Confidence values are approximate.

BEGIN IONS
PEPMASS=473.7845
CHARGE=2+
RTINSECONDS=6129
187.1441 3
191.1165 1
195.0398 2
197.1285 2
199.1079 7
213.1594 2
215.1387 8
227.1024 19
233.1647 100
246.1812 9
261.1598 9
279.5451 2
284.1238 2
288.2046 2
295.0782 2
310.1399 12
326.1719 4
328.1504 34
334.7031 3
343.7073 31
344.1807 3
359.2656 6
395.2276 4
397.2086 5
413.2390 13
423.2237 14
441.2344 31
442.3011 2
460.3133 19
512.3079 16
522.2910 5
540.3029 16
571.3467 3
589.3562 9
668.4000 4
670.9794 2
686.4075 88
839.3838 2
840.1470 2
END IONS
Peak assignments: 233.1647 [a2], 686.4075 [y6], 328.1504 [internal PET], 441.2344 [internal IPET], 343.7073 [y6++], 227.1024 [internal PE], 460.3133 [y4], 540.3029 [internal PETLV], 310.1399 [internal PET-H2O], 589.3562 [y5], 246.1812 [y2], 261.1598 [b2], 215.1387 [internal TL], 199.1079 [internal PE-CO], 359.2656 [y3], 326.1719 [internal ETL-H2O], 668.4000 [y6-H2O], 571.3467 [y5-H2O], 187.1441 [internal TL-CO], 334.7031 [y6-H2O++], 344.1807 [internal ETL], 213.1594 [internal LV], 442.3011 [y4-H2O], 197.1285 [internal TL-H2O]
Suggested sequence: FIPETLVK - firm, 99%
Modifications: none
Calculated mass: 945.5535 Da
Precursor error: +1.0 ppm
Cleavages seen: 5 of 7
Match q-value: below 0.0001
Source protein: Tryptophan synthase beta chain (trpB-1, Q8KF11)
Taxon: Chlorobaculum tepidum
Neutral mass: 945.554 Da
Order not shown by the fragments: F1-I2, V7-K8

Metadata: The sample comes from Chlorobaculum tepidum TLS. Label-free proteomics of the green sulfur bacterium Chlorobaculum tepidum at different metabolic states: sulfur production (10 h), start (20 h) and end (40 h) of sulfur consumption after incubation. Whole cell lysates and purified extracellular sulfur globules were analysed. Sample conditions: material: whole cell lysate; time: 40 hours post incubation. Digestion of the proteins employed trypsin. The data were collected using HCD fragmentation.